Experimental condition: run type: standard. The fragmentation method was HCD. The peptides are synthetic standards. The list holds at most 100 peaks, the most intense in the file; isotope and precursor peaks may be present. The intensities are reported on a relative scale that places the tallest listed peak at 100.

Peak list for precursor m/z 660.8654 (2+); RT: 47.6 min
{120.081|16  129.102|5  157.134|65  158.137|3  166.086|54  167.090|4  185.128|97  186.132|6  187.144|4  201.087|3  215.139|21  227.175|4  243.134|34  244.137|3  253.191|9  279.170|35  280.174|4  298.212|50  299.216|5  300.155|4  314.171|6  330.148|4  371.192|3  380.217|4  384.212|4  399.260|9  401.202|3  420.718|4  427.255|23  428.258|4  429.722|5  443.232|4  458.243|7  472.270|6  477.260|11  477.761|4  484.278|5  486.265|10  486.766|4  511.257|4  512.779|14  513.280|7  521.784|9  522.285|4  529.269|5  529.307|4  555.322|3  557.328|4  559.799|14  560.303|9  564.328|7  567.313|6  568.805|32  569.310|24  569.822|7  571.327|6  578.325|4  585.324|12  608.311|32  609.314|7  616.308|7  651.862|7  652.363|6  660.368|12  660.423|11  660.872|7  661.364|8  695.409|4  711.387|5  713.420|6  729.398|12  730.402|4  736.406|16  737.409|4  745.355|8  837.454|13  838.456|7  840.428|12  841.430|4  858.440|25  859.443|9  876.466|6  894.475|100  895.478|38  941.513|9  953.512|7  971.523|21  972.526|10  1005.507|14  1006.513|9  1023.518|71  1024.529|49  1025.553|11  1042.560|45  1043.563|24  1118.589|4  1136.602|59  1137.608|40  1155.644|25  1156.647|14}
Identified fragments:
166.086: y1 +F
279.170: y2 +L
380.217: y3 +T
511.257: y4 +M
608.311: y5 +P
736.406: y6 +K
837.454: y7 +T
894.475: y8 +G
1023.518: y9 +E
1136.602: y10 +L
568.805: y10^2
185.128: b2 +AI
298.212: b3 +L
427.255: b4 +E
484.278: b5 +G
585.324: b6 +T
713.420: b7 +K
941.513: b9 +PM
1042.560: b10 +T
521.784: b10^2
1155.644: b11 +L
578.325: b11^2
876.466: y8-H2O
1005.507: y9-H2O
1118.589: y10-H2O
559.799: y10-H2O^2
567.313: b6-H2O
695.409: b7-H2O
512.779: b10-H2O^2
157.134: a2
399.260: a4
557.328: a6
651.862: precursor-H2O^2
187.144: internal TL-CO
215.139: internal TL
227.175: internal IL
243.134: internal LE
300.155: internal LEG
330.148: internal PMT
401.202: internal LEGT
443.232: internal PMTL
458.243: internal TKPM
120.081: imm(F)
158.137: a2 iso1
167.090: y1 iso1
186.132: b2 iso1
244.137: internal LE iso1
280.174: y2 iso1
299.216: b3 iso1
428.258: b4 iso1
513.280: b10-H2O^2 iso1
522.285: b10^2 iso1
560.303: y10-H2O^2 iso1
569.310: y10^2 iso1
609.314: y5 iso1
652.363: precursor-H2O^2 iso1
737.409: y6 iso1
838.456: y7 iso1
895.478: y8 iso1
1006.513: y9-H2O iso1
1024.529: y9 iso1
1043.563: b10 iso1
1137.608: y10 iso1
1156.647: b11 iso1
Plausible peptides:
1. AILEGTKPMTLF: 99%
Mods: none
Theoretical neutral mass: 1319.7159 Da
Explained intensity: 81%
Stretches of unproven order: A1-I2